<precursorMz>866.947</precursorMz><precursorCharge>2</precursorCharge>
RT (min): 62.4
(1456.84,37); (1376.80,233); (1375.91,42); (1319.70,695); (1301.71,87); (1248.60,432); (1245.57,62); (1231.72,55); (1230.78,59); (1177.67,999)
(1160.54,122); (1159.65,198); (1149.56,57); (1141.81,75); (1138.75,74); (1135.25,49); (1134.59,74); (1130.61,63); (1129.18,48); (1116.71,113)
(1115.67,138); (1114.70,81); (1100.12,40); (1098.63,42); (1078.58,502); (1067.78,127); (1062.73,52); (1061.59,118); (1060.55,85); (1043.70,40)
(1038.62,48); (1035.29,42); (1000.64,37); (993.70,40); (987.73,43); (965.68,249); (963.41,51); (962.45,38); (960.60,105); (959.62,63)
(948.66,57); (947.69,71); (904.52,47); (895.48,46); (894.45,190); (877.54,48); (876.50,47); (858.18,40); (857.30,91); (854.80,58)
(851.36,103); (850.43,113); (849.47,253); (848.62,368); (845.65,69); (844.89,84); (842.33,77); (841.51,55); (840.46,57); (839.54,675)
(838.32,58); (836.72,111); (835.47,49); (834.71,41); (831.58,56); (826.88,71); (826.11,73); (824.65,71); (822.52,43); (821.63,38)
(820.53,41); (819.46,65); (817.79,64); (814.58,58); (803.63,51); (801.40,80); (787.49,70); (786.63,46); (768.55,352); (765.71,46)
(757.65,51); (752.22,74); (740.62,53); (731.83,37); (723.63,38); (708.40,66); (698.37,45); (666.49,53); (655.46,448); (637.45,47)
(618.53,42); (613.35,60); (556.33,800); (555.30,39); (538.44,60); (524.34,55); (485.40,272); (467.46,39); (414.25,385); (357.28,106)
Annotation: 357.28 y3 +PQL | 414.25 y4 +G | 485.40 y5 +A | 556.33 y6 +A | 655.46 y7 +V | 768.55 y8 +L | 839.54 y9 +A | 1067.78 y11 +GK[+43.0058] | 1138.75 y12 +A | 894.45 b8 | 965.68 b9 +A | 1078.58 b10 +L | 1177.67 b11 +V | 1248.60 b12 +A | 1319.70 b13 +A | 1376.80 b14 +G | 538.44 y6-H2O | 637.45 y7-H2O | 822.52 y9-NH3 | 993.70 y10-NH3 | 876.50 b8-H2O | 1060.55 b10-H2O | 1061.59 b10-NH3 | 1159.65 b11-H2O | 1301.71 b13-H2O | 1456.84 b15-NH3 | 840.46 y9 13C | 895.48 b8 13C | 1062.73 b10-NH3 13C | 1160.54 b11-H2O 13C
Shortlist:
#1 YTTNDAGK[+43.0058]ALVAAGPQL - 90%
Chemical formula: C75H121N21O26
Intensity explained: 62%
Cleavages seen: 9 of 16
Species: Butyrivibrio fibrisolvens
Neutral mass: 1731.879 Da
Order not fixed by the main ion series: Y1-D5, G7-K8, P15-L17

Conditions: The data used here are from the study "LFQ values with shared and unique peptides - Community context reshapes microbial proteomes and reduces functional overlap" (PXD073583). Cell pellets sonicated, proteins separated by SDS-PAGE with in-gel digestion, or S-Trap plus basic pH reversed-phase fractionation for pairwise pellets; supernatants enriched with StrataClean beads then gel. C18 nanoLC, CID data-dependent MS/MS on LTQ Orbitrap, Velos Pro or Elite. Recorded for this sample: medium: YCFA medium. The proteins underwent trypsin digestion. Fragmentation = CID. Low-resolution MS/MS; allow 0.5 m/z on fragment masses.